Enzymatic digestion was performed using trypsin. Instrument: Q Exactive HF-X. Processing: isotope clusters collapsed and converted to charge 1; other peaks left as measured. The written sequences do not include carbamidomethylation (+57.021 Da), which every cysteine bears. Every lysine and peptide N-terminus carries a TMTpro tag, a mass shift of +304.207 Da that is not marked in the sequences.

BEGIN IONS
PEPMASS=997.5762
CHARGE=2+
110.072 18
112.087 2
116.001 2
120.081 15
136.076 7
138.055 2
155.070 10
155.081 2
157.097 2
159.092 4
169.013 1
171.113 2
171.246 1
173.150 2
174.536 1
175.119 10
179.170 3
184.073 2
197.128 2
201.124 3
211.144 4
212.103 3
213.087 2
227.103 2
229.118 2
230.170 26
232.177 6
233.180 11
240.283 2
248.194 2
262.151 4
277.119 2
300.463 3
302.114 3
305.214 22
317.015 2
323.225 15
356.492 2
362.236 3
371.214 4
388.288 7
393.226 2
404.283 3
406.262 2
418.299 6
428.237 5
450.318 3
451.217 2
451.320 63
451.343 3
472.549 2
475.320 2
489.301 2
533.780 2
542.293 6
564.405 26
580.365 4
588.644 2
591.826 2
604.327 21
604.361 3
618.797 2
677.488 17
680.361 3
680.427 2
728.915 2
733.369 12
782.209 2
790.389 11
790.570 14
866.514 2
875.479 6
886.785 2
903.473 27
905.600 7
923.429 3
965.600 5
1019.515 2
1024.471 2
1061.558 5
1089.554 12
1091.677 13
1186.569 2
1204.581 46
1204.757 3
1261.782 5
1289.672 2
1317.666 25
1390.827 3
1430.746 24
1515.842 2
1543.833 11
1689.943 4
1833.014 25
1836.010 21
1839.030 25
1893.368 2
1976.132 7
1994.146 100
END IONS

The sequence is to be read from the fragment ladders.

The neutral mass is 1993.138 Da for the 2+ precursor at m/z 997.5762.

y-ion ladder, read starting at the C-terminus, from H2O plus a proton (19.018):
y1 451.320: +432.302 = K(+304.21)
y2 564.405: +113.085 = L/I
y3 677.488: +113.083 = L/I
y4 790.570: +113.082 = L/I
y5 905.600: +115.030 = D
y6 1091.677: +186.077 = W
y7 1204.757: +113.080 = L/I
y8 1261.782: +57.025 = G
y9 1390.827: +129.045 = E
Final y -> MH+: 603.32 = residues not identified by this step

Stepping through the b ions from the N-terminus, beginning from a proton (1.007):
b2 489.301: +488.294 = a gap that fits P + S, after taking off the terminal +304.21 (order open)
b3 604.327: +115.026 = D
b4 733.369: +129.042 = E
b5 790.389: +57.020 = G
b6 903.473: +113.084 = L/I
b7 1089.554: +186.081 = W
b8 1204.581: +115.027 = D
b9 1317.666: +113.085 = L/I
b10 1430.746: +113.080 = L/I
b11 1543.833: +113.087 = L/I
MH+ - H2O - last b ion: 432.30 = K(+304.21)

That gives [488.294]DEGLWDLLLK; these steps do not settle the rest. L is written for L/I.

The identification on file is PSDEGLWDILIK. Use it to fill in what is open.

Gap 488.294 -> (+304.21)-PS (488.292)
The peptide's calculated mass is 1993.138 Da.

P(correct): 99%
Peak annotations:
- y_1, 451.320
- y_2, 564.405
- y_3, 677.488
- y_4, 790.570
- y_5, 905.600
- y_6, 1091.677
- y_7, 1204.757
- y_8, 1261.782
- y_9, 1390.827
- b_2, 489.301
- b_3, 604.327
- b_4, 733.369
- b_5, 790.389
- b_6, 903.473
- b_7, 1089.554
- b_8, 1204.581
- b_9, 1317.666
- b_10, 1430.746
- b_11, 1543.833
- b_8-H2O, 1186.569
- a_6, 875.479
- a_7, 1061.558
- a_9, 1289.672
- a_11, 1515.842
- prec, 1994.146
- GL internal, 171.113
- DI-CO internal, 201.124
- DI internal, 229.118
- WD internal, 302.114
- immonium W, 159.092
- cleaved tag, 305.214